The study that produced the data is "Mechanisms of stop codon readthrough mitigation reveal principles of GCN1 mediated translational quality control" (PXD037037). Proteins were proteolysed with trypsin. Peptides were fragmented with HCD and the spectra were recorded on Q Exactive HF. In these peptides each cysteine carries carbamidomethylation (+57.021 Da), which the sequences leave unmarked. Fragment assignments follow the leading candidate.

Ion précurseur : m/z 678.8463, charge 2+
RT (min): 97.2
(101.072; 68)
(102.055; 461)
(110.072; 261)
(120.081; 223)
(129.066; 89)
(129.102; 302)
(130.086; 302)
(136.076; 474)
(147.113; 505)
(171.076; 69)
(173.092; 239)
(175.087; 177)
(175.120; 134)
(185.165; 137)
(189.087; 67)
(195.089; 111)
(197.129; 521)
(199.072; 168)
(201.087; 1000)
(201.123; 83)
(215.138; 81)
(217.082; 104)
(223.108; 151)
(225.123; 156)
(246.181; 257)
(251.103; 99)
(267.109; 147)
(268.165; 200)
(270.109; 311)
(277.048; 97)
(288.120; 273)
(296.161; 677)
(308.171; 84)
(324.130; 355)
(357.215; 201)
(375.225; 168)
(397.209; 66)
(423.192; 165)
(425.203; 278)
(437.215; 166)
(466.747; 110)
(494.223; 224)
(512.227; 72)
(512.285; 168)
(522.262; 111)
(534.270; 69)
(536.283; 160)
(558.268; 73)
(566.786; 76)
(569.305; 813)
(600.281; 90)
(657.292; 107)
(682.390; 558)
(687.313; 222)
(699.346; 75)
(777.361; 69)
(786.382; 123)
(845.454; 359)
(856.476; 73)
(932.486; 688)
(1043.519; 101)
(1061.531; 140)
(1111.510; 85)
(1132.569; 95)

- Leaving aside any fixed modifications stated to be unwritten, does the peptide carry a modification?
  Yes, it has cyclisation to pyroglutamate on the N-terminus.

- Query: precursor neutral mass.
  1355.678 Da, which is the difference m/z − 1.00728 multiplied by 2.

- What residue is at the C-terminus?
  Residue: lysine (K).

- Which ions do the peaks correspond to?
  y1 +K	147.11
y2 +V	246.18
y3 +E	375.23
y4 +H	512.29
y5 +G	569.31
y6 +L	682.39
y7 +Y	845.45
y8 +S	932.49
y8^2+	466.75
y9 +E	1061.53
y10 +A	1132.57
y10^2+	566.79
b2 +[Gln->pyro-Glu]-QI	225.12
b3 +A	296.16
b4 +E	425.20
b10	1111.51
y1-H2O	129.10
y1-NH3	130.09
y3-H2O	357.22
y9-H2O	1043.52
y9-H2O^2+	522.26
y10-NH3^2+	558.27
b5-H2O	494.22
b6-H2O	657.29
a2	197.13
a3	268.17
a4	397.21
internal-AE-CO	173.09
internal-ES-CO	189.09
internal-GH	195.09
internal-ES-H2O	199.07
internal-AE	201.09
internal-ES	217.08
internal-SY-CO	223.11
internal-SY	251.10
internal-HE	267.11
internal-AES-H2O	270.11
internal-AES	288.12
internal-LGH	308.17
internal-GHE	324.13
internal-LGHE	437.22
imm Q	101.07
imm E	102.06
imm H	110.07
imm Y	136.08

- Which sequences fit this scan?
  {"[Gln->pyro-Glu]-QIAESYLGHEVK": "very high"}

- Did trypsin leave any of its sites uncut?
  None present.

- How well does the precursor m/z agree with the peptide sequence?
  +4.4 ppm, based on a calculated m/z of 678.8433.

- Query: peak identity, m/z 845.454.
  The ion observed at m/z 845.454 is y7. It represents the last 7 residues (YLGHEVK), charge 1+.